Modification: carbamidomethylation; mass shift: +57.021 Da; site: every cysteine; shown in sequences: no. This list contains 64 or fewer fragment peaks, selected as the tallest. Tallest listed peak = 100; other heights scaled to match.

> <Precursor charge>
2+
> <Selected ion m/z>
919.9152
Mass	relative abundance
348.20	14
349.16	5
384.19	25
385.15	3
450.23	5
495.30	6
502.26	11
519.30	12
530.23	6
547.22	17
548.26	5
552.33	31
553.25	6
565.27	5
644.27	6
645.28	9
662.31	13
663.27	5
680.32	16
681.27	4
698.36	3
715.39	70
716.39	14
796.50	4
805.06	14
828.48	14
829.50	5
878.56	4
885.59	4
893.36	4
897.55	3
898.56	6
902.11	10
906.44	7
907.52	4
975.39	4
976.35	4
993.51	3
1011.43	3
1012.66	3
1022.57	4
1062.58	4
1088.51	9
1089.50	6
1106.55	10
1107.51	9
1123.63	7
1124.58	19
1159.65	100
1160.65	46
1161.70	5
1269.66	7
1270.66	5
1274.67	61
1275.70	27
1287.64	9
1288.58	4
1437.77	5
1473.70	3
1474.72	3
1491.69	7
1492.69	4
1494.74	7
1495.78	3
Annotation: y(3) at 348.20; y(4) at 495.30; y(5) at 552.33; y(6) at 715.39; y(7) at 828.48; y(9) at 1062.58; y(10) at 1159.65; y(11) at 1274.67; y(12) at 1437.77; y(13) at 1494.74; y(14)²⁺ at 805.06; b(5) at 565.27; b(6) at 680.32; b(9) at 1011.43; b(10) at 1124.58; b(11) at 1287.64; b(13) at 1491.69; y(6)-NH3 at 698.36; y(8)-H2O at 897.55; y(8)-NH3 at 898.56; b(4)-H2O at 384.19; b(5)-H2O at 547.22; b(6)-H2O at 662.31; b(8)-H2O at 906.44; b(9)-H2O at 993.51; b(10)-H2O at 1106.55; b(11)-H2O at 1269.66; b(13)-H2O at 1473.70; b(13)-NH3 at 1474.72; y(5) 13C at 553.25; b(6) 13C at 681.27; y(6) 13C at 716.39; y(7) 13C at 829.50; y(10) 13C at 1160.65; y(11) 13C at 1275.70; b(11) 13C at 1288.58; b(13) 13C at 1492.69; y(13) 13C at 1495.78
Rank 1: ETNGYDPFSIYGFSNK
Conf.: 0.99
Elemental formula: C84H115N19O28
Matched intensity: 80%
From protein: SWI/SNF chromatin-remodeling complex subunit SNF5 (SNF5, P18480)
Location: 356-371
Observed mass: 1837.816 Da

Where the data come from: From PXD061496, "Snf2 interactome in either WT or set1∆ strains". The analysed material came from Saccharomyces cerevisiae. Sample details: material: Snf2-GFP affinity purification; extract: GFP nanobody pull-down, in-gel trypsin digest. The protease used was trypsin. These spectra were measured on Orbitrap Fusion. Low-resolution MS/MS; allow 0.5 m/z on fragment masses.